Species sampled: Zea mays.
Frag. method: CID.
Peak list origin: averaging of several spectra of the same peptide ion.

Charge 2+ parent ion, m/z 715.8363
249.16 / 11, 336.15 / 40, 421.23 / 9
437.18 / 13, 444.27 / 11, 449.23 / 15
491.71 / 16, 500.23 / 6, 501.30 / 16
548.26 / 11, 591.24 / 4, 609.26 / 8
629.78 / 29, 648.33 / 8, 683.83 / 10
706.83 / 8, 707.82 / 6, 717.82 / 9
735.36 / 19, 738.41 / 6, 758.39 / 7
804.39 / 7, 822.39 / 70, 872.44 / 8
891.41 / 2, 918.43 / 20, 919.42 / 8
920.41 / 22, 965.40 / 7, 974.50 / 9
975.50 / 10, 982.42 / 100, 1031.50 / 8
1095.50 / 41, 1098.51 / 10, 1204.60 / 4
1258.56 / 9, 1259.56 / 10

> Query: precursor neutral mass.
Neutral mass: 1429.658 Da; formula: (m/z − 1.00728) × 2.

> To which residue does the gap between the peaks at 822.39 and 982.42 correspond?
They sit 160.03 apart, and that matches cysteine (C) with carbamidomethylation (residue mass 160.03).

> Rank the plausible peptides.
- TAYLC(cam)SSM(ox)GPSIK: 99%

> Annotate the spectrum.
y9 = 982.42; y8 = 822.39; y10 = 1095.50; b3 = 336.15; y11(2+) = 629.78; y9-CH4SO = 918.43; y7 = 735.36; y9(2+) = 491.71; y5 = 501.30; b4 = 449.23; internal YLC(cam) = 437.18; y4 = 444.27; y10(2+) = 548.26; y11 iso1 = 1259.56; parent-CH4SO(2+) = 683.83; y11 = 1258.56; a4 = 421.23; y6 = 648.33; parent-H2O(2+) = 706.83; y10-CH4SO = 1031.50; b5 = 609.26; y9-CH4SO iso1 = 919.42; y8-CH4SO = 758.39; y9-NH3 = 965.40

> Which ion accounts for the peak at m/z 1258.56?
m/z 1258.56 is due to y11, that is, the last 11 residues (YLCSSMGPSIK), charge 1+.

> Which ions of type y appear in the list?
y4, y5, y6, y7, y8, y9, y10 and y11.

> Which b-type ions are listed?
b3, b4 and b5.